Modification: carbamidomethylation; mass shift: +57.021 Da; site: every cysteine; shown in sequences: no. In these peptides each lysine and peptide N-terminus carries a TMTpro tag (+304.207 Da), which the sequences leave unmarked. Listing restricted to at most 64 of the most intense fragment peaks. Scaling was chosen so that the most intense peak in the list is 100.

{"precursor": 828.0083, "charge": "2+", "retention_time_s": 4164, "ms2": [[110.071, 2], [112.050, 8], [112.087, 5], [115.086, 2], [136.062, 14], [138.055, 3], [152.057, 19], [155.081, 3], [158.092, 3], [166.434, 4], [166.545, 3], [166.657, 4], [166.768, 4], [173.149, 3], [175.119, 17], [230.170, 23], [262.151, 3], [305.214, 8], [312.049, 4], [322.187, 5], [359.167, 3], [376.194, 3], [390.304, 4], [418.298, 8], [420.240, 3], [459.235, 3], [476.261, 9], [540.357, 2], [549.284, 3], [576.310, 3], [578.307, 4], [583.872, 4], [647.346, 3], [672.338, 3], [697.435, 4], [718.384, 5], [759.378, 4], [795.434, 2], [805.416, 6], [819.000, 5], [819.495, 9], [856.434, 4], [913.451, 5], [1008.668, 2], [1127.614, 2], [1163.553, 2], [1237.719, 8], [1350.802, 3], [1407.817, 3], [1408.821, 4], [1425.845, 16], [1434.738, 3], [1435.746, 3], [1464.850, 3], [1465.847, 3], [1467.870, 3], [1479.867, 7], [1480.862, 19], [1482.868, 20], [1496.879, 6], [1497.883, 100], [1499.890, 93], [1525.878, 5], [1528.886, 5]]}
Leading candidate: LKSAASLNSR, very high
Formula: C59[13C]14H129N17[15N]4O21 | Error: -0.2 ppm | Taxon: Bos taurus | Order not fixed by the main ion series: none
Annotation: 175.119 -> y1, 262.151 -> y2, 376.194 -> y3, 576.310 -> y5, 647.346 -> y6, 718.384 -> y7, 805.416 -> y8, 1237.719 -> y9, 418.298 -> b1, 1008.668 -> b4, 540.357 -> b5^2+, 583.872 -> b6^2+, 697.435 -> b8^2+, 158.092 -> y1-17, 359.167 -> y3-17, 390.304 -> a1, 819.000 -> precursor-18^2+, 819.495 -> precursor-17^2+, 112.087 -> imm(R-17), 305.214 -> whole tag

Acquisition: Sampled organism(s): Homo sapiens. The study asks how a gain-of-function mutation in the ubiquitin ligase adaptor KLHL24 causes heart failure. It compares patient-derived induced pluripotent stem cell cardiomyocytes carrying the mutation with gene-repaired isogenic controls by TMT proteomics, and patient left ventricle tissue with control tissue by label-free proteomics. The digestion used trypsin. Instrument used: Orbitrap Exploris 480. Fragmentation used: HCD.